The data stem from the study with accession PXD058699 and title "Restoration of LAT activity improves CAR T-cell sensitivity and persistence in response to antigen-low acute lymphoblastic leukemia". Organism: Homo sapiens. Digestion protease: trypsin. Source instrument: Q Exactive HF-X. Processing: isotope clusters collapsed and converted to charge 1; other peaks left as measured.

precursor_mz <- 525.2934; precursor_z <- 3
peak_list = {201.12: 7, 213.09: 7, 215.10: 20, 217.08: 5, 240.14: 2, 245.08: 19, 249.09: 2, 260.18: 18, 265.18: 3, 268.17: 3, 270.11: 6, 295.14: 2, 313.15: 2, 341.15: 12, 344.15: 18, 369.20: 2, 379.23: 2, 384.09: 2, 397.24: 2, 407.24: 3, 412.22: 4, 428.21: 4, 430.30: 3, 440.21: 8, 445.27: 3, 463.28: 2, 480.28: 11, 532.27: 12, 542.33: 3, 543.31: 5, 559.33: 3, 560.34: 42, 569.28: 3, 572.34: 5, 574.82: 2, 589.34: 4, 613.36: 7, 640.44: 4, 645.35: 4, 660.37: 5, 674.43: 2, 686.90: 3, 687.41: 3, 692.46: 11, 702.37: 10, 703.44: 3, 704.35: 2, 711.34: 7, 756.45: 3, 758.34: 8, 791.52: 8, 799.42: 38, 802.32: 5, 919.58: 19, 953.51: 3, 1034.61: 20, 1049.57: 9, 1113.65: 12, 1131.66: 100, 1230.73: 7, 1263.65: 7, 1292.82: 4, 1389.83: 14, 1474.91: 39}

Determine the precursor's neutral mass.
In daltons, 1572.858, from (m/z − 1.00728) × 3.

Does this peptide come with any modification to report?
Yes. To be listed: a SILAC label on K10 and a SILAC label on K15.

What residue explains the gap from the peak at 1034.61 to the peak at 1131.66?
Observed 97.05, residue mass 97.05, matched to proline (P).

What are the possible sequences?
VDEVPDGAVK[Label:2H(4)]PPTNK[Label:2H(4)]
Confidence: near certain, 99%

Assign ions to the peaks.
- 213.09: int. PD
- 215.10: b2
- 217.08: int. DE-CO
- 245.08: int. DE
- 265.18: y2
- 270.11: int. PDG
- 295.14: int. PTN-H2O
- 313.15: int. PTN
- 341.15: int. PDGA
- 344.15: b3
- 440.21: int. PDGAV
- 445.27: y4-H2O
- 463.28: y4
- 542.33: y5-H2O
- 560.34: y5
- 572.34: int. PDGAVK[Label:2H(4)]
- 692.46: y6
- 791.52: y7
- 919.58: y9
- 1034.61: y10
- 1113.65: y11-H2O
- 1131.66: y11
- 1230.73: y12

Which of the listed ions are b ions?
b2 and b3.